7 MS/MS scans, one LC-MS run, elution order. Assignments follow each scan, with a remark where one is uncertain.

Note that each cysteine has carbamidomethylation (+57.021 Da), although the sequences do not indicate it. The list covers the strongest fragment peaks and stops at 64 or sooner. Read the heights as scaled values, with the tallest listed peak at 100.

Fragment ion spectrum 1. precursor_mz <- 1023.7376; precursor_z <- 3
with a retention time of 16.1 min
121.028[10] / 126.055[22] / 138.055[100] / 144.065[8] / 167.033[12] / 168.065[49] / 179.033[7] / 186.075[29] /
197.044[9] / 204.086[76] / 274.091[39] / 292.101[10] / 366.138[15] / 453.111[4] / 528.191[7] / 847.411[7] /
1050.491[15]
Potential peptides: not identified
Measured neutral mass: 3068.191 Da

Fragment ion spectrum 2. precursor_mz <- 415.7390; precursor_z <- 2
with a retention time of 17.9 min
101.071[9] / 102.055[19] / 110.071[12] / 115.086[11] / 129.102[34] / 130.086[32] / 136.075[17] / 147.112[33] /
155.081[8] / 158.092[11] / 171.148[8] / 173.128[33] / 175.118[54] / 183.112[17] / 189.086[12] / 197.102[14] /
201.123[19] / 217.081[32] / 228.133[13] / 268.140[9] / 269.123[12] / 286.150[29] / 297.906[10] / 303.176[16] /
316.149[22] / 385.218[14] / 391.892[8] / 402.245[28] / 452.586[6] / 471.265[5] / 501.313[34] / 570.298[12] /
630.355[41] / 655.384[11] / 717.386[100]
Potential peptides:
1. ISEVVQR [almost certain]
Mods: none
Explained intensity: 67%
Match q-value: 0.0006
Measured neutral mass: 829.463 Da
Order taken from the database: none
Peak annotations: {"y1 +R": 175.118, "y2 +Q": 303.176, "y3 +V": 402.245, "y4 +V": 501.313, "y5 +E": 630.355, "y6 +S": 717.386, "b2 +IS": 201.123, "y1-NH3": 158.092, "y2-NH3": 286.150, "y3-NH3": 385.218, "b2-H2O": 183.112, "a2": 173.128, "internal SE-CO": 189.086, "internal SE": 217.081, "internal VQ": 228.133, "internal SEV": 316.149, "imm(Q)": 101.071, "imm(E)": 102.055}

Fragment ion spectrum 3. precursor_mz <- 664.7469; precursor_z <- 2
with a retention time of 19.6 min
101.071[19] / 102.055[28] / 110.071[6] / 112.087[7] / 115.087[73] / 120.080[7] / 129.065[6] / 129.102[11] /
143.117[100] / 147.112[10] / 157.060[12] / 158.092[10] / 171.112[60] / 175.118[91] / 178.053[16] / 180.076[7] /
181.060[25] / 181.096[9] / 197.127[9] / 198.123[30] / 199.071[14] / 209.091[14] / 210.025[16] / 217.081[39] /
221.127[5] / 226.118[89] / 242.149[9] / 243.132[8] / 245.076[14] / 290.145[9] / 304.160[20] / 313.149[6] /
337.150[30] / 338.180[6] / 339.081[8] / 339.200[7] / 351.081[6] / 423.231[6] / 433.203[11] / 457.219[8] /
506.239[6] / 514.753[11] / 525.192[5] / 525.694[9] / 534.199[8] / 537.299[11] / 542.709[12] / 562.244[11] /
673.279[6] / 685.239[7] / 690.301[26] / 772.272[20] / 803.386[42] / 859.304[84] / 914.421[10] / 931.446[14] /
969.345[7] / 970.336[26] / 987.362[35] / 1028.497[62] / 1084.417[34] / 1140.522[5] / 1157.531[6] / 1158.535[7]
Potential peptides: none found
Measured neutral mass: 1327.479 Da
A peptide near this m/z would explain some peaks: AVEPQLQEEER, 2+, precursor 664.33. Ions: b2 171.112, y1 175.118, y2 304.160, y3 433.203, y4 562.244, y5 690.301, y6 803.386, y7 931.446, y8 1028.497

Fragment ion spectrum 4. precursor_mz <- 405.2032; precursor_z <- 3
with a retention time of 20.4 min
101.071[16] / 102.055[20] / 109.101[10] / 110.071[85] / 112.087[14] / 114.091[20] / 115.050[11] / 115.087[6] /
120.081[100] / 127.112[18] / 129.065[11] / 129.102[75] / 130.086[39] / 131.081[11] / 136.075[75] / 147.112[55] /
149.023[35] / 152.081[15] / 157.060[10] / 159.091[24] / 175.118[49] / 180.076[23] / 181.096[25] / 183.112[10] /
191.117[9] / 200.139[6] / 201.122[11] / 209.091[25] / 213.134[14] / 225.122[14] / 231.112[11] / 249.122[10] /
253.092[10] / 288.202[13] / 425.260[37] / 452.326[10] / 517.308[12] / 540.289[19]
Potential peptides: no peptide assigned
Measured neutral mass: 1212.588 Da

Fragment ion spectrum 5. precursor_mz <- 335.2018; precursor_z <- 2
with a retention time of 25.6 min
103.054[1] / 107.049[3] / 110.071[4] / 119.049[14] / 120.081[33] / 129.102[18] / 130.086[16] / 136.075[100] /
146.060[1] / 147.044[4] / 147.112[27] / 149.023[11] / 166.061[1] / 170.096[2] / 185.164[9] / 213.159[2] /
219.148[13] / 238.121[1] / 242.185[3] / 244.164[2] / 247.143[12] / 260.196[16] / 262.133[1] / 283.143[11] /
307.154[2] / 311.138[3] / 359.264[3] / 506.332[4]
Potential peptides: unknown
Measured neutral mass: 668.389 Da

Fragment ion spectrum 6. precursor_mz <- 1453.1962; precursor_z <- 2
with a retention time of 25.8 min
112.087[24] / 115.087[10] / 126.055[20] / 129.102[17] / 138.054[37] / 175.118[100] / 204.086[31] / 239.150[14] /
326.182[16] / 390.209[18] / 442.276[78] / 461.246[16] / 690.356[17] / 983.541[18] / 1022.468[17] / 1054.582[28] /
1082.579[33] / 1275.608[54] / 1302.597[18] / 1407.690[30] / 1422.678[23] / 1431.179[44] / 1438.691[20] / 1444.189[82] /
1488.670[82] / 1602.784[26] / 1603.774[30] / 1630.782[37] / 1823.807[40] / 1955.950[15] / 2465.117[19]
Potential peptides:
1. VSVRPLAQCAPGSCFPGVACTQTASGAR [highly likely]
Mods: only the fixed ones
Explained intensity: 61%
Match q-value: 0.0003
Measured neutral mass: 2904.378 Da
Order taken from the database: V1-R4, P5-A10, P11-C14, P16-V18, A19-T21, Q22-T23, S25-A27
Peak annotations: {"y1 +R": 175.118, "y4 +SGA": 390.209, "y5 +A": 461.246, "y7 +QT": 690.356, "y10 +ACT": 1022.468, "y13 +PGV": 1275.608, "y14 +F": 1422.678, "y18": 1823.807, "b4": 442.276, "b10": 1082.579, "b15": 1630.782, "a10": 1054.582, "a15": 1602.784, "precursor-H2O 2+": 1444.189, "imm(R-NH3)": 112.087, "a15 13C": 1603.774}

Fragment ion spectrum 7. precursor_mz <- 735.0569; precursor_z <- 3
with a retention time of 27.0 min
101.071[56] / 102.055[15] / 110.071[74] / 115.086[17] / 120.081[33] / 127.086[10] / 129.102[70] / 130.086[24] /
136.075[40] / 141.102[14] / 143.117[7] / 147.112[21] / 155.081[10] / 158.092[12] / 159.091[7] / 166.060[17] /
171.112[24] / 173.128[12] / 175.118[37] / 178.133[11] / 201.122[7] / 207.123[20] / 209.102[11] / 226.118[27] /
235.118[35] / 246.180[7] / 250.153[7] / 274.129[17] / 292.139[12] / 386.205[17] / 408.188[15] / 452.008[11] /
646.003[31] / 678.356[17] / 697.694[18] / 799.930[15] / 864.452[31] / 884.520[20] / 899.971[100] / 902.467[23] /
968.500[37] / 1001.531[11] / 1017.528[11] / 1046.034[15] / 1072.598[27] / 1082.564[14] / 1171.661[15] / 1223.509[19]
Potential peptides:
1. LGPHAEELRAQVSAQAEQLR [highly likely]
Mods: none
Explained intensity: 46%
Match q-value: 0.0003
Measured neutral mass: 2202.149 Da
Order taken from the database: L1-G2, E7-Q11, S13-L19
Peak annotations: {"y1 +R": 175.118, "y8": 902.467, "y9 +V": 1001.531, "y14 2+": 799.930, "y15 2+ +E": 864.452, "y16 2+ +A": 899.971, "y17 2+ +H": 968.500, "y17 3+": 646.003, "y18 3+ +P": 678.356, "b2 +LG": 171.112, "y1-NH3": 158.092, "b3-H2O": 250.153, "a2": 143.117, "internal GPH": 292.139, "imm(Q)": 101.071, "imm(E)": 102.055, "imm(H)": 110.071}

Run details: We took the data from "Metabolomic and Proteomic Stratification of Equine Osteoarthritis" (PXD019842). Material from Equus caballus was analysed. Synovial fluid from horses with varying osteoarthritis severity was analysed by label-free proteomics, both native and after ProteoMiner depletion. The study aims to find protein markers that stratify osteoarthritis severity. Recorded for this sample: material: synovial fluid; extract: ProteoMiner depleted. The sample was digested using trypsin. The experiment used Q Exactive as its mass spectrometer.